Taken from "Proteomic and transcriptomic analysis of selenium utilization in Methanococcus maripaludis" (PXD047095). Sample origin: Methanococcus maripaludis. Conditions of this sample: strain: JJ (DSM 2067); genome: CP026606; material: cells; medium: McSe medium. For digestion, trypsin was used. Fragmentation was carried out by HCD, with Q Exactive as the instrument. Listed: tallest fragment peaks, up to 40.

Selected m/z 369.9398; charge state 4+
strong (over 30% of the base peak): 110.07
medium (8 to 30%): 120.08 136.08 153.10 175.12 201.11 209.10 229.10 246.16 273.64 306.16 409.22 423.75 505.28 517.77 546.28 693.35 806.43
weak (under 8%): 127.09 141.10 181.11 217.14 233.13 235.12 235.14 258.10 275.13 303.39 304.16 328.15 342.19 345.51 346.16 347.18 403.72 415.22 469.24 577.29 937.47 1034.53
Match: PAHHPMLFHYAR [0.99]
Molecular formula: C69H97N21O14S | Theoretical neutral mass: 1475.7245 Da | Mass error: +3.8 ppm | Cleavages seen: 9 of 11 | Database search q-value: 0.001 | Precursor neutral mass: 1475.730 Da
Peak assignments:
110.07	imm. H
120.08	imm. F
136.08	imm. Y
141.10	a2
175.12	y1
181.11	int. AH-CO
201.11	int. PM-CO
209.10	int. AH
229.10	int. PM
235.12	int. HP
246.16	y2
273.64	y4^2
275.13	int. HH
306.16	b3
342.19	int. PML
345.51	y8^3
346.16	int. AHH
347.18	y5^2
403.72	y6^2
409.22	y3
469.24	y7^2
517.77	y8^2
546.28	y4
693.35	y5
806.43	y6
937.47	y7
1034.53	y8